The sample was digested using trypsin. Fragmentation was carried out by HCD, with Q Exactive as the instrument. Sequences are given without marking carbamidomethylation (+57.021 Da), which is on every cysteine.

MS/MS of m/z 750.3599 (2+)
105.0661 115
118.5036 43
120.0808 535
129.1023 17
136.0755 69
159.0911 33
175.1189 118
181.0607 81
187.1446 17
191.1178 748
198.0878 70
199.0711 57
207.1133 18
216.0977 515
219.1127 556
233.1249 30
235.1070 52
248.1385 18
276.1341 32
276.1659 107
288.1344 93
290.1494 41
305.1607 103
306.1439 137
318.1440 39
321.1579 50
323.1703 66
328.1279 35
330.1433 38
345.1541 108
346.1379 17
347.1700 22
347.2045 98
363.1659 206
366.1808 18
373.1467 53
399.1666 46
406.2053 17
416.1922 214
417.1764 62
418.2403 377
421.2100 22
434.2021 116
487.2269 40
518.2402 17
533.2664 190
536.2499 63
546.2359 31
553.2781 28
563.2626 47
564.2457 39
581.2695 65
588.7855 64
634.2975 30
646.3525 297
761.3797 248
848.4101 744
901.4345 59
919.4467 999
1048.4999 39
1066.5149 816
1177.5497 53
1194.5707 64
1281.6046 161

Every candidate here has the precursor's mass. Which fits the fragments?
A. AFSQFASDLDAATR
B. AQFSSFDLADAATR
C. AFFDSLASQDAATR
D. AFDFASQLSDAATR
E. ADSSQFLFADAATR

A, i.e. AFSQFASDLDAATR.

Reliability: 99%
Peak annotations: y(1) 175.1189, y(2) 276.1659, y(3) 347.2045, y(4) 418.2403, y(5) 533.2664, y(6) 646.3525, y(7) 761.3797, y(8) 848.4101, y(9) 919.4467, y(10) 1066.5149, y(11) 1194.5707, y(12) 1281.6046, b(2) 219.1127, b(3) 306.1439, b(4) 434.2021, b(5) 581.2695, y(9)-H2O 901.4345, y(10)-H2O 1048.4999, y(11)-NH3 1177.5497, y(11)-H2O(2+) 588.7855, b(3)-H2O 288.1344, b(4)-H2O 416.1922, b(4)-NH3 417.1764, b(5)-H2O 563.2626, b(5)-NH3 564.2457, b(6)-H2O 634.2975, a(2) 191.1178, a(4) 406.2053, a(5) 553.2781, int. SQ-H2O 198.0878, int. FS-CO 207.1133, int. SQ 216.0977, int. FS 235.1070, int. QF-CO 248.1385, int. QF 276.1341, int. FSQ-H2O 345.1541, int. QFA 347.1700, int. FSQ 363.1659, immonium F 120.0808